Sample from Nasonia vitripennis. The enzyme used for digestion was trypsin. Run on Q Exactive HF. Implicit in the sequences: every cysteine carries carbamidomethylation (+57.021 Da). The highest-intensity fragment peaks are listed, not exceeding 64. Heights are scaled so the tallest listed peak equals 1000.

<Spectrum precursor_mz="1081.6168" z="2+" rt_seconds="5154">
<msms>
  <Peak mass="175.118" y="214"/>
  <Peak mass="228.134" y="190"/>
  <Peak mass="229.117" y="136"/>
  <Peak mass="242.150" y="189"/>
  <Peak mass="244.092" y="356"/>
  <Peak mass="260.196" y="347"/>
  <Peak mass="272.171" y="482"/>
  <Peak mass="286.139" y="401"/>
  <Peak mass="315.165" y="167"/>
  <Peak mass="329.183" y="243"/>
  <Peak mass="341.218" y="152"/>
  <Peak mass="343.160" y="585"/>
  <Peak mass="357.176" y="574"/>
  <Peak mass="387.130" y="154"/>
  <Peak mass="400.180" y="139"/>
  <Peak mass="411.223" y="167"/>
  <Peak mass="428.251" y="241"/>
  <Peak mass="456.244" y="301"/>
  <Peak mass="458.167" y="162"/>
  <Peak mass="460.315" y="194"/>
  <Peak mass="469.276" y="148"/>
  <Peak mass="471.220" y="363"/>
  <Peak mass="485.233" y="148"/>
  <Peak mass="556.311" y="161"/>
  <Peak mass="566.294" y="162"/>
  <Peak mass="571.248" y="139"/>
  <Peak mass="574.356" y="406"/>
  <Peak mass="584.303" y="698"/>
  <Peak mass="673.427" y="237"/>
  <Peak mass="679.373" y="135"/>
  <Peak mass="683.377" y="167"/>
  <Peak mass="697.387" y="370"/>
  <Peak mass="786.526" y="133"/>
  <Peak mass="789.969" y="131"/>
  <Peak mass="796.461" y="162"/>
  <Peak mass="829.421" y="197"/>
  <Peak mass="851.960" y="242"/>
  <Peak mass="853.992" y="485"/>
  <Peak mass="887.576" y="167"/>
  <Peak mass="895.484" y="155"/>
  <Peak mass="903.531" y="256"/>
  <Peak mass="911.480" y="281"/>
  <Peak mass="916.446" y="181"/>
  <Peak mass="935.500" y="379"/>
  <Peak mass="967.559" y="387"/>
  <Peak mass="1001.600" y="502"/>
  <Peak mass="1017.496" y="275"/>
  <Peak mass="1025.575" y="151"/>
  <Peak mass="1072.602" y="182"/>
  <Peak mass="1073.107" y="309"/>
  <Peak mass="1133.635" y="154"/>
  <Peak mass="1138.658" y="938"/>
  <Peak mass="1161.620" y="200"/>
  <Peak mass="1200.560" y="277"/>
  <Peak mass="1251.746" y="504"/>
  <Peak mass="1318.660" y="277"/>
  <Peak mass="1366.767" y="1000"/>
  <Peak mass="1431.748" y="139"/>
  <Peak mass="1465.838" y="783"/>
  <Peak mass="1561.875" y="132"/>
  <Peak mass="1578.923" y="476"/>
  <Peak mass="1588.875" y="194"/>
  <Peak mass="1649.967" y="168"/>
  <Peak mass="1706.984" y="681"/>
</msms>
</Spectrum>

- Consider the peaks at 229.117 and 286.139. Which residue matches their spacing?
  The gap comes to 57.022. The residue that fits is glycine (G), residue mass 57.021.

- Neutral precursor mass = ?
  Evaluating 2 × (m/z − 1.00728) gives 2161.219 Da.

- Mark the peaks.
  260.196 = y2, 460.315 = y4, 574.356 = y5, 673.427 = y6, 1001.600 = y9, 1138.658 = y10, 1251.746 = y11, 1366.767 = y12, 1465.838 = y13, 1578.923 = y14, 789.969 = y14(2+), 1649.967 = y15, 1706.984 = y16, 853.992 = y16(2+), 903.531 = y17(2+), 967.559 = y19(2+), 229.117 = b2, 286.139 = b3, 357.176 = b4, 456.244 = b5, 584.303 = b7, 697.387 = b8, 796.461 = b9, 911.480 = b10, 1161.620 = b12, 1588.875 = b16, 851.960 = b17(2+), 895.484 = b18(2+), 1561.875 = y14-NH3, 566.294 = b7-H2O, 679.373 = b8-H2O, 329.183 = a4, 428.251 = a5, 556.311 = a7, 1133.635 = a12, 1072.602 = p-H2O(2+), 1073.107 = p-NH3(2+), 228.134 = internal GAV, 242.150 = internal GAL, 244.092 = internal DGA, 315.165 = internal NSL, 341.218 = internal VGAL, 343.160 = internal DGAV

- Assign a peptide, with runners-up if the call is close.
  1. IDGAVGALVDIHNTLVNSLIK: almost certain